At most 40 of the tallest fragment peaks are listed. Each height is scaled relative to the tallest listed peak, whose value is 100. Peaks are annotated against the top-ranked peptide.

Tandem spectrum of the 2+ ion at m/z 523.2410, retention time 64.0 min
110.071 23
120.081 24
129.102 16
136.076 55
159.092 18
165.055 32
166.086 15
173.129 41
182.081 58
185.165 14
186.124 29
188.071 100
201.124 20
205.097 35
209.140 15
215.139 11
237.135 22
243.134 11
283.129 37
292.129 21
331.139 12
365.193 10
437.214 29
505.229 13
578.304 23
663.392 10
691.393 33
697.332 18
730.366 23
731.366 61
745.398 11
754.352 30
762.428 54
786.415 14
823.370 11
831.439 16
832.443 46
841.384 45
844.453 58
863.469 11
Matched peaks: y1 +W 205.097 | y2 +S 292.129 | b2 +HV 237.135 | b4 +AE 437.214 | b6 +PY 697.332 | b7 +G 754.352 | b8 +S 841.384 | y3-H2O 331.139 | b8-H2O 823.370 | a2 209.140 | immonium H 110.071 | immonium Y 136.076 | immonium W 159.092
Suggested sequence: HVAEPYGSW (99%)
Chemical formula: C49H64N12O14
Theoretical neutral mass: 1044.4665 Da
Backbone bonds with an ion: 5 of 8
From protein: Thiol S-methyltransferase TMT1B (TMT1B, Q6UX53)
Observed mass: 1044.467 Da

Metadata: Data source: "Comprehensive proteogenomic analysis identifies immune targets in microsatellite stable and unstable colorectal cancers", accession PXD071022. Source species: Homo sapiens. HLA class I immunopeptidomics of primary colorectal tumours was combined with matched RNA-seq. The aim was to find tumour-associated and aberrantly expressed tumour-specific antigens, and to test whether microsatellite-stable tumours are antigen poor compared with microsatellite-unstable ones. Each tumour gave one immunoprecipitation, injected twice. Sample conditions: material: primary tumor tissue (large intestine); clinical group: colorectal adenocarcinoma; extract: HLA class I peptides (W6/32 immunoprecipitation). No protease was used to prepare these peptides. What were the spectra measured on? Orbitrap Ascend.